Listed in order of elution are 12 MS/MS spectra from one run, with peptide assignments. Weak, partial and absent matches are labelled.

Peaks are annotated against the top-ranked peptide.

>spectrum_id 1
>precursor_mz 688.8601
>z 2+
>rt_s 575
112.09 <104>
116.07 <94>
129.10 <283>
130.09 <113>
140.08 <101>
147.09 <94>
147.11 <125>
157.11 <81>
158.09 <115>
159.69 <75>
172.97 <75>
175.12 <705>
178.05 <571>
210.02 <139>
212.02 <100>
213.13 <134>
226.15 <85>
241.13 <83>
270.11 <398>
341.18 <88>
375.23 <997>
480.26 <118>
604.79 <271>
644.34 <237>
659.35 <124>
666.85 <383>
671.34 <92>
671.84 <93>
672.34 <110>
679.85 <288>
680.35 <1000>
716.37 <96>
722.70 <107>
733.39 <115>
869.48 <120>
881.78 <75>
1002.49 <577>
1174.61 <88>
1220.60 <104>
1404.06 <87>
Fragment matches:
  175.12 y1 +R
  375.23 y3 +VT
  644.34 y6 +PGD
  869.48 y8 +PK
  733.39 b6
  1002.49 b9 +PGD
  157.11 y1-H2O
  158.09 y1-NH3
  241.13 b2-NH3
  716.37 b6-NH3
  679.85 precursor-H2O++
  680.35 precursor-NH3++
  226.15 PK internal
  270.11 PGD internal
  112.09 imm R-NH3
Best match: RTYSPKPGDVTR - 90%

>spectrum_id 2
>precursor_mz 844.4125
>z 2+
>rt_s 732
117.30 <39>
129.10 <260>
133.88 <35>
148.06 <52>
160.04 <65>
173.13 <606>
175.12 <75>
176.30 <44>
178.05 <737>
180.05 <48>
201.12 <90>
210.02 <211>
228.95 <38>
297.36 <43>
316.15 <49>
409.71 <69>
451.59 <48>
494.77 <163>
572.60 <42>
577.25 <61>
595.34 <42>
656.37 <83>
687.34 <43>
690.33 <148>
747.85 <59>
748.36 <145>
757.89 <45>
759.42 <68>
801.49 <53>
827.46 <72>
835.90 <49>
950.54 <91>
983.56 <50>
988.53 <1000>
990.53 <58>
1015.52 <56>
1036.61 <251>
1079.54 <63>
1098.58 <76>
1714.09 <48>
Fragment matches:
  148.06 y1 +E
  201.12 b2 +TV
  316.15 b3 +D
  656.37 b6 +ALR
  983.56 b9 +AKQ
  1098.58 b10 +D
  173.13 a2
  835.90 precursor-NH3++
Best match: TVDALRAKQDEQGGAE - 90%

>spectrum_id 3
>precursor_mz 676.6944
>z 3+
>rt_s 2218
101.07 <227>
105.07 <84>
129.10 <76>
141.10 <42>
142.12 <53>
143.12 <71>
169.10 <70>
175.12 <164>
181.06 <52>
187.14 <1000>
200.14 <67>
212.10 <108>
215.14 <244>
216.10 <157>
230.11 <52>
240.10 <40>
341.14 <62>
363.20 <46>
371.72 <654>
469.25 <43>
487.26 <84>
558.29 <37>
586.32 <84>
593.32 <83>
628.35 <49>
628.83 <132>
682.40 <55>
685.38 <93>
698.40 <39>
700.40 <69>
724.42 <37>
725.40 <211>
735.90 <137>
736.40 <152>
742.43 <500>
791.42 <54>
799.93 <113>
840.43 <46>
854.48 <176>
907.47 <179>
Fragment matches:
  175.12 y1 +R
  742.43 y6
  371.72 y6++
  593.32 y11++
  628.83 y12++ +A
  685.38 y13++ +L
  735.90 y14++ +T
  799.93 y15++ +Q
  907.47 y17++ +SQ
  215.14 b2 +TL
  628.35 y5-NH3
  724.42 y6-H2O
  725.40 y6-NH3
  363.20 y6-NH3++
  840.43 y7-NH3
  791.42 y15-NH3++
  187.14 a2
  212.10 PN internal
  216.10 SQ internal
  230.11 QT internal
  469.25 PNTR internal
  101.07 imm Q
  736.40 y14++ iso1
Best match: TLSQQTLAATGVDPNTRVR - 90%

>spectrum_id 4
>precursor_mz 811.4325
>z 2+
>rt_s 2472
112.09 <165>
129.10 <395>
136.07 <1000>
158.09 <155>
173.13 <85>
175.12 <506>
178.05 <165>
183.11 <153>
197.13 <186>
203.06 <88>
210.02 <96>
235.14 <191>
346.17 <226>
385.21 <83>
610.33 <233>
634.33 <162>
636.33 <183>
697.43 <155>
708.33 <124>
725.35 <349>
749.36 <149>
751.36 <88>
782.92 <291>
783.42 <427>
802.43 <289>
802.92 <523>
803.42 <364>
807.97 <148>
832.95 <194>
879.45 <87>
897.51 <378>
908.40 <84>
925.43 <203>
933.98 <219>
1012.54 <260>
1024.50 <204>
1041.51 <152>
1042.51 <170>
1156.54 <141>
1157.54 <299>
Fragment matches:
  175.12 y1 +R
  697.43 y7
  897.51 y9 +AE
  1012.54 y10 +D
  610.33 b5
  725.35 b6 +D
  925.43 b8 +AE
  1024.50 b9 +V
  158.09 y1-NH3
  385.21 y4-NH3
  708.33 b6-NH3
  908.40 b8-NH3
  802.43 precursor-H2O++
  802.92 precursor-NH3++
  112.09 imm R-NH3
Best match: RPQLDDAEVPVVGAR - 90%

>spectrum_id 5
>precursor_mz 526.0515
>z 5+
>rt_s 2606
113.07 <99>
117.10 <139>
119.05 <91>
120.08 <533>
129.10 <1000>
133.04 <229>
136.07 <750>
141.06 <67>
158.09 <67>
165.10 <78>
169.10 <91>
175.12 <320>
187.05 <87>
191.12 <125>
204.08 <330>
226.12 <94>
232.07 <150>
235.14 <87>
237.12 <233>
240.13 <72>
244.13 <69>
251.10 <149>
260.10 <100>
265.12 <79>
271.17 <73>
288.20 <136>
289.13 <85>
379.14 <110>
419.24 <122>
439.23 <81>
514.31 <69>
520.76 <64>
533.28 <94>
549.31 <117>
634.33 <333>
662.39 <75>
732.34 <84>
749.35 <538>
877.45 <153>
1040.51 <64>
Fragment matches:
  175.12 y1 +R
  288.20 y2 +L
  419.24 y3 +M
  533.28 y4 +N
  634.33 y5 +T
  749.35 y6 +D
  877.45 y7 +K
  439.23 y7++
  1040.51 y8 +Y
  520.76 y8++
  260.10 b2 +VC[Carbamidomethyl]
  158.09 y1-NH3
  271.17 y2-NH3
  204.08 C[Carbamidomethyl]A-CO internal
  232.07 C[Carbamidomethyl]A internal
  237.12 TY-CO internal
  244.13 KD internal
  265.12 TY internal
  289.13 C[Carbamidomethyl]K internal
  379.14 C[Carbamidomethyl]AF internal
  120.08 imm F
  133.04 imm C(cam)
  136.07 imm Y
Best match: VC[Carbamidomethyl]AFC[Carbamidomethyl]KDKVTYVDYKDTNMLR - 90%

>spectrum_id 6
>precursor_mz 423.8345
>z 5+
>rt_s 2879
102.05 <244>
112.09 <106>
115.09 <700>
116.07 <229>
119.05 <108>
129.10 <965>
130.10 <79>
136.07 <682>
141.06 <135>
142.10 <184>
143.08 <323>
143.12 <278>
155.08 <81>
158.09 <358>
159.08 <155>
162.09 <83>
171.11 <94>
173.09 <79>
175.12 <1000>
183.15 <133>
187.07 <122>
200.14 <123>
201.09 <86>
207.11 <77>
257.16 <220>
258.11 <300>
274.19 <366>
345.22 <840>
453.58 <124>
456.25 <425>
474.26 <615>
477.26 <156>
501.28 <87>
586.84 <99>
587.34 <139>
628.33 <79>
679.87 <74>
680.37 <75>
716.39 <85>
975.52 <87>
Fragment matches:
  175.12 y1 +R
  274.19 y2 +V
  345.22 y3 +A
  474.26 y4 +E
  587.34 y5 +L
  143.08 b2 +AA
  258.11 b3 +D
  158.09 y1-NH3
  257.16 y2-NH3
  456.25 y4-H2O
  115.09 a2
  143.12 AV-CO internal
  159.08 AD-CO internal
  171.11 AV internal
  173.09 EA-CO internal
  187.07 AD internal
  200.14 AK internal
  201.09 EA internal
  102.05 imm E
  112.09 imm R-NH3
  136.07 imm Y
Best match: AADAKIDRDKLYAPLEAVR - 90%

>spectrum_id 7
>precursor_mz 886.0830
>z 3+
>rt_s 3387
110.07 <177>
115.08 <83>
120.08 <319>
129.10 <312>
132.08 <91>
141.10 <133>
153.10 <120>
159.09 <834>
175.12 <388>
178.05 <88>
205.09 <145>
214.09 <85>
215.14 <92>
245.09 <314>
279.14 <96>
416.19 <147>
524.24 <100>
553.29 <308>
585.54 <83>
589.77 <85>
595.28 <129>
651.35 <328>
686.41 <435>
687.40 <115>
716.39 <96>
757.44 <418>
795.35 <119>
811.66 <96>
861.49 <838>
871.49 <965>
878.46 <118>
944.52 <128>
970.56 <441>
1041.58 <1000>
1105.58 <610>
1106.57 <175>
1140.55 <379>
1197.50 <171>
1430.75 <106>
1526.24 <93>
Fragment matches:
  175.12 y1 +R
  651.35 y5
  861.49 y7 +PL
  1105.58 y9 +PM[Oxidation]
  553.29 y9++
  524.24 b5
  595.28 b6 +A
  795.35 b8 +AE
  1197.50 b12
  1041.58 y9-CH4SO
  110.07 imm H
  159.09 imm W
Best match: SAVHEAAEESGEPAWPM[Oxidation]PLPEHLR - 90%

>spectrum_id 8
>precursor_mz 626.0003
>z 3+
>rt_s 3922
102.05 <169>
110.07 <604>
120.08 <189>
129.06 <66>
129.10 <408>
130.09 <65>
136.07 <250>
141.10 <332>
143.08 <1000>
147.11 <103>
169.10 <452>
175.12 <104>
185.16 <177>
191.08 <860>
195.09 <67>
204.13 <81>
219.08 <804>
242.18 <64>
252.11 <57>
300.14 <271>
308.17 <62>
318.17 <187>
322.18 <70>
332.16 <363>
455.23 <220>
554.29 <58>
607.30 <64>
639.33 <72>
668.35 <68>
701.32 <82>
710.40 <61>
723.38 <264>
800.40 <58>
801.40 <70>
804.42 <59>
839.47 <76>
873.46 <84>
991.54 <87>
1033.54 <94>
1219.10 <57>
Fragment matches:
  147.11 y1 +K
  204.13 y2 +G
  318.17 y3 +N
  455.23 y4 +H
  554.29 y5 +V
  839.47 y8 +TIA
  1033.54 y10 +GH
  639.33 y12++ +ML
  723.38 y14++ +PA
  219.08 b2 +SM
  332.16 b3 +I
  129.10 y1-H2O
  130.09 y1-NH3
  191.08 a2
  141.10 PA-CO internal
  169.10 PA internal
  195.09 GH internal
  252.11 HN internal
  300.14 PAM internal
  308.17 LGH internal
  607.30 PAMLGH internal
  110.07 imm H
Best match: SMIVPAMLGHTIAVHNGK - 99%

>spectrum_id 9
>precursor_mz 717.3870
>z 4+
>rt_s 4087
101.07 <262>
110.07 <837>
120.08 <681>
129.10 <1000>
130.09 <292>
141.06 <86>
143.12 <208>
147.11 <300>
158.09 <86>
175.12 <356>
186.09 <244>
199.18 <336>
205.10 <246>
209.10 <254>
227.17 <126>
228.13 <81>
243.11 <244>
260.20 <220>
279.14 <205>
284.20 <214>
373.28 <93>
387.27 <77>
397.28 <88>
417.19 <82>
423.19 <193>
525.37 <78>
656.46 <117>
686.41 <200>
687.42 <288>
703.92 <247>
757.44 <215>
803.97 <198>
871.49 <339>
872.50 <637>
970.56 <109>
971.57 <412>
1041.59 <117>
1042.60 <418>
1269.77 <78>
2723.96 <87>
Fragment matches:
  147.11 y1 +K
  260.20 y2 +I
  373.28 y3 +L
  656.46 y6 +GLL
  1269.77 y12
  703.92 y13++ +H
  803.97 y15++ +TV
  129.10 y1-H2O
  130.09 y1-NH3
  141.06 b2-CH4SO
  284.20 GLL internal
  397.28 GLLL internal
  423.19 HAVD internal
  101.07 imm Q
  110.07 imm H
Best match: M[Oxidation]GNERVTTQNLTVHAVDAEKGLLLIK - 90%
Another precursor seems to contribute: FGGQAVNAGEILVR/2 at m/z 715.89, with y1 175.12, b2 205.10, y3 387.27, y6 686.41, y8 871.49, y9 970.56, y10 1041.59

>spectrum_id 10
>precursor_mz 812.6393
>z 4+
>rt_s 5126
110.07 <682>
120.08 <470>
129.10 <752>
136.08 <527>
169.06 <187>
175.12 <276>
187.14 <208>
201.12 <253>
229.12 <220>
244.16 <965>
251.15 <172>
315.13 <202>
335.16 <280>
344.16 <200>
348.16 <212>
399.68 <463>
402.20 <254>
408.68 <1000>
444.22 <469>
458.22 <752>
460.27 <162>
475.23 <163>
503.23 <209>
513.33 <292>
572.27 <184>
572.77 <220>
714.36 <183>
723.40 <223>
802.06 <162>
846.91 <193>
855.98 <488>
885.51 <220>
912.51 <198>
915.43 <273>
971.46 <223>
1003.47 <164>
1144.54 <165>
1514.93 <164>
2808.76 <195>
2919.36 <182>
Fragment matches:
  175.12 y1 +R
  460.27 y3 +RE
  1003.47 y17++
  251.15 b2 +HI
  503.23 b4 +DH
  344.16 b6++ +PS
  408.68 b7++ +E
  915.43 b8 +V
  458.22 b8++
  572.27 b10++ +VE
  714.36 b13++ +VGQ
  348.16 b3-H2O
  335.16 b6-H2O++
  399.68 b7-H2O++
  201.12 VT internal
  229.12 ID internal
  315.13 GQE internal
  110.07 imm H
  572.77 b10++ iso1
Best match: HIDHPSEVVEVGQEVTVEVLDVDM[Oxidation]DRER - 90%

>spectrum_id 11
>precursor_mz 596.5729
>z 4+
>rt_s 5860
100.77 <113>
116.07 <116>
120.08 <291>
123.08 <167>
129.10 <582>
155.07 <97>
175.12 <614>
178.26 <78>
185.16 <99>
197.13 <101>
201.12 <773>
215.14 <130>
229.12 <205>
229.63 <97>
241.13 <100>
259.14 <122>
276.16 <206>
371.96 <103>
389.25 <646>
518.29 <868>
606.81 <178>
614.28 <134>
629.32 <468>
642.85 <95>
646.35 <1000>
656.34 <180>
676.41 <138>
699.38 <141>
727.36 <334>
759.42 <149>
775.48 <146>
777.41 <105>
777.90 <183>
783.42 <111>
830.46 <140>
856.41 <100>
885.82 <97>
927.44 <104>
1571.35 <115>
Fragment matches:
  175.12 y1 +R
  276.16 y2 +T
  389.25 y3 +L
  518.29 y4 +E
  646.35 y5 +Q
  830.46 y7 +AL
  229.12 b2 +DL
  606.81 b11++
  656.34 b12++ +V
  777.41 b14++ +LE
  259.14 y2-NH3
  629.32 y5-NH3
  201.12 a2
  197.13 LT-H2O internal
  215.14 LT internal
Best match: DLEKLVGRDGEVLEALQELTR - 90%

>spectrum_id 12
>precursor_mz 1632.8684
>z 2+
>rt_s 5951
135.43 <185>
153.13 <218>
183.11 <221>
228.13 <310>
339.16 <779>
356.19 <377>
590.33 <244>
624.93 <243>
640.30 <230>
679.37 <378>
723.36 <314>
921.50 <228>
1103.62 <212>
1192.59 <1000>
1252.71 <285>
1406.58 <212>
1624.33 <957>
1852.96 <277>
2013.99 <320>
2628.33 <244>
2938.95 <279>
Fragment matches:
  590.33 y5
  228.13 b2 +QV
  356.19 b3 +Q
  1252.71 b11
  339.16 b3-NH3
  679.37 b6-NH3
  921.50 b8-NH3
Best match: QVQLNILEVKSPETDAQLVAQAVAEQLSSR - 60% / none of these - 40%

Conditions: Sampled organism(s): Streptomyces coelicolor A3(2). The study tests whether the antibiotic-responsive transcription factor WblC (WhiB7) changes the protein composition of ribosomes during tetracycline stress in Streptomyces coelicolor. 70S ribosome fractions from untreated wild type, tetracycline-treated wild type and tetracycline-treated ΔwblC cells were compared by label-free quantitative proteomics. Sample conditions: strain: A3(2); material: 70S ribosome fraction; genotype: wblC deletion mutant; treatment: tetracycline; dose: 0.25 µg/ml; time: 2 h. Cleaved with trypsin. The mass spectrometer used was Q Exactive, with HCD as the fragmentation method.